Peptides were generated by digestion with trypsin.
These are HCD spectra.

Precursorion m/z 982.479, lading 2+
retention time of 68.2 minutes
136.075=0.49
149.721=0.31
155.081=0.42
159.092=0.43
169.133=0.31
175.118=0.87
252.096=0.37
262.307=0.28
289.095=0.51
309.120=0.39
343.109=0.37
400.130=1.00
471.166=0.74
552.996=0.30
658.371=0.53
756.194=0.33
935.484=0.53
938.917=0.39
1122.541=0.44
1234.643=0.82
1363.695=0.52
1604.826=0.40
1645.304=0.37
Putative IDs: {"QAC(cam)GALELWNYPSWLR": "90%"}
Share of listed intensity explained: 60%
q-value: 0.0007
Observed mass: 1962.943 Da
Cleavage: one end was not made by the enzyme
Peak labels:
ion	m/z
y1+ +R	175.118
y5+	658.371
y7+ +NY	935.484
y9+ +LW	1234.643
y10+ +E	1363.695
y13+ +GAL	1604.826
b3-NH3+	343.109
b4-NH3+	400.130
b5-NH3+	471.166
imm(Y)	136.075
imm(W)	159.092